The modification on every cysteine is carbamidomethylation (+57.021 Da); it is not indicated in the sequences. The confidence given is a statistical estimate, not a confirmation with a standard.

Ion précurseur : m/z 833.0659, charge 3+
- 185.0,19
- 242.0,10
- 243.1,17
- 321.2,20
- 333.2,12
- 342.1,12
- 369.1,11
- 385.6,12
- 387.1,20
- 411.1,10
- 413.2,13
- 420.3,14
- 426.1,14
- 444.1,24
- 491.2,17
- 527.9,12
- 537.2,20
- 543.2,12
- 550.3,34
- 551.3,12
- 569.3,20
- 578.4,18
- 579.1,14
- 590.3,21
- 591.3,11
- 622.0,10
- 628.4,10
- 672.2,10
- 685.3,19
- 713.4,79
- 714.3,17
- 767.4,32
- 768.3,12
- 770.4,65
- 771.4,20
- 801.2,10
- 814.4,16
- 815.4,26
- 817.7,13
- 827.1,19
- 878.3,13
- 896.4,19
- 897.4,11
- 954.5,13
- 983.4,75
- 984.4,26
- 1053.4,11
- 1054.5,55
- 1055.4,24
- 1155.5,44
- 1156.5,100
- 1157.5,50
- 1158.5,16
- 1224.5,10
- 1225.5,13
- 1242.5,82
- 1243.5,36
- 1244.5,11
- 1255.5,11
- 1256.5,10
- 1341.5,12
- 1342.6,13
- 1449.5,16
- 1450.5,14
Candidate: R[Label:13C(6)15N(4)]TGGPAYGPSSDVSTASETESEK[Label:13C(6)15N(2)]R[Label:13C(6)15N(4)]
Assignment confidence: 99%
Chemical formula: C82[13C]18H161N21[15N]10O42
Theoretical neutral mass: 2496.1723 Da
Error: +1.4 ppm
Share of listed intensity explained: 72%
Bond coverage: 14 of 23
From protein: RNA-binding protein FXR2 (FXR2, P51116)
Residues: 437-460
Order not fixed by the main ion series: R1-A6, P9-S10, S11-D12, T19-E20, S21-E22
Explained peaks:
- 185.0,19 [y1+]
- 242.0,10 [unknown]
- 243.1,17 [unknown]
- 321.2,20 [y2+]
- 333.2,12 [unknown]
- 342.1,12 [unknown]
- 369.1,11 [unknown]
- 385.6,12 [b8++]
- 387.1,20 [unknown]
- 411.1,10 [unknown]
- 413.2,13 [unknown]
- 420.3,14 [unknown]
- 426.1,14 [unknown]
- 444.1,24 [unknown]
- 491.2,17 [unknown]
- 527.9,12 [y9++]
- 537.2,20 [y4+]
- 543.2,12 [unknown]
- 550.3,34 [b6+]
- 551.3,12 [b6+ isotope]
- 569.3,20 [unknown]
- 578.4,18 [y10++]
- 579.1,14 [unknown]
- 590.3,21 [unknown]
- 591.3,11 [unknown]
- 622.0,10 [y11++]
- 628.4,10 [b13++]
- 672.2,10 [b14++]
- 685.3,19 [a7+]
- 713.4,79 [b7+]
- 714.3,17 [b7+ isotope]
- 767.4,32 [y6+]
- 768.3,12 [y6+ isotope]
- 770.4,65 [b8+]
- 771.4,20 [b8+ isotope]
- 801.2,10 [b17++]
- 814.4,16 [unknown]
- 815.4,26 [unknown]
- 817.7,13 [unknown]
- 827.1,19 [p-H2O+++]
- 878.3,13 [unknown]
- 896.4,19 [y7+]
- 897.4,11 [y7+ isotope]
- 954.5,13 [b10+]
- 983.4,75 [y8+]
- 984.4,26 [y8+ isotope]
- 1053.4,11 [unknown]
- 1054.5,55 [y9+]
- 1055.4,24 [y9+ isotope]
- 1155.5,44 [y10+]
- 1156.5,100 [b12+]
- 1157.5,50 [b12+ isotope]
- 1158.5,16 [unknown]
- 1224.5,10 [unknown]
- 1225.5,13 [y11-NH3+]
- 1242.5,82 [y11+]
- 1243.5,36 [y11+ isotope]
- 1244.5,11 [unknown]
- 1255.5,11 [b13+]
- 1256.5,10 [b13+ isotope]
- 1341.5,12 [y12+]
- 1342.6,13 [b14+]
- 1449.5,16 [unknown]
- 1450.5,14 [unknown]

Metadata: Sample organism: Homo sapiens. Data acquired on Orbitrap Fusion. Fragments were measured at unit resolution, so match them within 0.5 m/z.